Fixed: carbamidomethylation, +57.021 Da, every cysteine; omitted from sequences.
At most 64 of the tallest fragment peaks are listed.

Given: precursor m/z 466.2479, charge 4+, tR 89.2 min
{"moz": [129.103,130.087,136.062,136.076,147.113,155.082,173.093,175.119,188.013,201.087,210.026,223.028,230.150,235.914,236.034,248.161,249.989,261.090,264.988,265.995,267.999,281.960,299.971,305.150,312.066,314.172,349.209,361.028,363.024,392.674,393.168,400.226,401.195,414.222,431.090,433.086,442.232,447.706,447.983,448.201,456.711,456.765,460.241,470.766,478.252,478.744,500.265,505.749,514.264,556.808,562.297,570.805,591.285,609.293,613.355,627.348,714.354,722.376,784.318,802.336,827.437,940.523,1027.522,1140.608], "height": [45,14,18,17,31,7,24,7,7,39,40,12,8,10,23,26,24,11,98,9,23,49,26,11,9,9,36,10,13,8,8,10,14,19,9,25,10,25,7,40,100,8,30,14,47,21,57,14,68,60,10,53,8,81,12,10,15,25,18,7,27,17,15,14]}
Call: AEIKDRENALIMETTK
How sure: 0.99
Molecular formula: C78H136N22O28S
Calculated mass: 1860.9615 Da
Backbone bonds with an ion: 10 of 15
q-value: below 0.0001
Stretches of unproven order: A1-E2, K4-N8
Annotation: 129.10 = y1-H2O, 130.09 = y1-NH3, 147.11 = y1, 173.09 = a2, 201.09 = b2, 230.15 = y2-H2O, 248.16 = y2, 305.15 = y5²⁺, 314.17 = b3, 349.21 = y3, 460.24 = y4-H2O, 478.25 = y4, 478.74 = b8²⁺, 505.75 = b9-NH3²⁺, 514.26 = b9²⁺, 562.30 = b10-NH3²⁺, 570.81 = b10²⁺, 591.29 = y5-H2O, 609.29 = y5, 627.35 = b11²⁺, 722.38 = y6, 1027.52 = b9, 1140.61 = b10

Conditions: Peptides were generated by digestion with trypsin. Tandem mass spectra were obtained on Q Exactive.